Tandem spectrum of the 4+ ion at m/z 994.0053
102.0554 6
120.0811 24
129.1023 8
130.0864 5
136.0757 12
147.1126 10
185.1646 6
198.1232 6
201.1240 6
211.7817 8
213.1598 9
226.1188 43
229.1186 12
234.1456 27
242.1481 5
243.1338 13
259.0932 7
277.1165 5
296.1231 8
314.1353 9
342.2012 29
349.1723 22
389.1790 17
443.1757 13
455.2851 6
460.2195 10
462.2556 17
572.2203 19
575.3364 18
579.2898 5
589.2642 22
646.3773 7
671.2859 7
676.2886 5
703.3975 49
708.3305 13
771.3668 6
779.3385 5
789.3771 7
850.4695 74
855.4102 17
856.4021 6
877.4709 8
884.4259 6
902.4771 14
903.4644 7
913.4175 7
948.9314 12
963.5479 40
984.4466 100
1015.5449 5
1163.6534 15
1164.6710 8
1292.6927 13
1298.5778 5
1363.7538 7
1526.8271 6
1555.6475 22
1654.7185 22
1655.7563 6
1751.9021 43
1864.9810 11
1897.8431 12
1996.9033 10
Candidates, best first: {"RTASYEFEPSEEEVLEVLLPQYAESLIFGALLDSK": 0.99}
Modified residues: none; Error: -0.3 ppm; Cleavages seen: 22 of 34; Protein match: ATP synthase gamma chain (atpG, P37810); Order not shown by the fragments: R1-Y5, P9-E13, L15-E16, V17-L18, P20-Q21, S25-L26
Assignments: 984.4466: b8, 850.4695: y8, 703.3975: y7, 1751.9021: y16, 226.1188: int. PQ, 963.5479: y9, 342.2012: int. EVL, 234.1456: y2, 120.0811: F immonium, 349.1723: y3, 1654.7185: b14, 589.2642: int. PQYAE, 1555.6475: b13, 572.2203: int. PSEEE, 575.3364: y5, 462.2556: y4, 855.4102: b7, 389.1790: int. PQY, 1163.6534: y11, 1292.6927: y12, 708.3305: b6, 243.1338: int. LE, 443.1757: int. EPSE, 136.0757: Y immonium, 229.1186: int. EV, 948.9314: b16(2+), 1864.9810: y17, 460.2195: int. PQYA, 147.1126: y1, 213.1598: int. VL, 314.1353: int. EPS, 296.1231: int. EPS-18, 129.1023: y1-18, 1363.7538: y13, 646.3773: y6, 259.0932: int. EE, 671.2859: int. PSEEEV, 198.1232: int. PQ-28, 455.2851: int. LEVL, 185.1646: int. VL-28, 102.0554: E immonium, 1526.8271: y14, 201.1240: int. SL, 130.0864: y1-17, 277.1165: int. EF, 579.2898: b5, 242.1481: int. GAL, 676.2886: int. PQYAES

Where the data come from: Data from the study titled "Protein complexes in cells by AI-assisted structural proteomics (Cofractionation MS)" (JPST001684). Taxon: Bacillus subtilis subsp. subtilis str. 168. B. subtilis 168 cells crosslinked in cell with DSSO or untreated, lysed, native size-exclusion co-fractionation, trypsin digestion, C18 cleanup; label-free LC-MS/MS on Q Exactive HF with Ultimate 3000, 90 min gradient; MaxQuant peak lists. Conditions of this sample: strain: 168. Digestion of the proteins employed trypsin.